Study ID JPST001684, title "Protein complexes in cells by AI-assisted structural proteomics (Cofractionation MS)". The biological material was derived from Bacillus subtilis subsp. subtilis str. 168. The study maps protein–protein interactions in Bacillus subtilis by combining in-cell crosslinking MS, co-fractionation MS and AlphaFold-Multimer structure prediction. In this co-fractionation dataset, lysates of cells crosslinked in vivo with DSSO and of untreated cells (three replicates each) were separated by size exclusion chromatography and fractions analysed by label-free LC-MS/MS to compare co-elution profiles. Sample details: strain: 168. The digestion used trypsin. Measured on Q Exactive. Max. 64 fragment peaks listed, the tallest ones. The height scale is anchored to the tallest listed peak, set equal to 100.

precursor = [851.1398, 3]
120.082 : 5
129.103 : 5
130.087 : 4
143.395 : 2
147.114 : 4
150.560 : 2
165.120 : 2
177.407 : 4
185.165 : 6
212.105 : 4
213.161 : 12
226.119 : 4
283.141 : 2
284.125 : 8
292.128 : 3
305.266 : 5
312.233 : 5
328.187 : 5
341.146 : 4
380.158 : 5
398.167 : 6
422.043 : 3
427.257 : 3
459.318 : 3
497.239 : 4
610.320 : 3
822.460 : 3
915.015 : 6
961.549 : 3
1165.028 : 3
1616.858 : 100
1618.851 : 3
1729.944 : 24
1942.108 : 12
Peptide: IGGPADVLVIPSSVDAVKDIMDVIK (good)
Mods: none | Chemical formula: C114H195N27O36S | Intensity explained: 79% | Bonds covered: 6 of 24 | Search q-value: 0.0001 | Source protein: UDP-N-acetylenolpyruvoylglucosamine reductase (murB, P18579) | Position in protein: 30-54 | Protein's organism: Bacillus subtilis | Measured neutral mass: 2550.398 Da | Order not fixed by the main ion series: I1-V7, P11-V17, K18-I24
Identified fragments:
120.082 : 5 "unassigned"
129.103 : 5 "y1-H2O+"
130.087 : 4 "y1-NH3+"
143.395 : 2 "unassigned"
147.114 : 4 "y1+"
150.560 : 2 "unassigned"
165.120 : 2 "unassigned"
177.407 : 4 "unassigned"
185.165 : 6 "internal VL-CO"
212.105 : 4 "internal GGP"
213.161 : 12 "internal VL"
226.119 : 4 "internal GPA"
283.141 : 2 "internal GGPA"
284.125 : 8 "internal PAD"
292.128 : 3 "unassigned"
305.266 : 5 "unassigned"
312.233 : 5 "unassigned"
328.187 : 5 "internal DVL"
341.146 : 4 "internal GPAD"
380.158 : 5 "unassigned"
398.167 : 6 "unassigned"
422.043 : 3 "unassigned"
427.257 : 3 "internal DVLV"
459.318 : 3 "unassigned"
497.239 : 4 "unassigned"
610.320 : 3 "b7+"
822.460 : 3 "b9+"
915.015 : 6 "y17++"
961.549 : 3 "y8+"
1165.028 : 3 "unassigned"
1616.858 : 100 "y15+"
1618.851 : 3 "unassigned"
1729.944 : 24 "y16+"
1942.108 : 12 "y18+"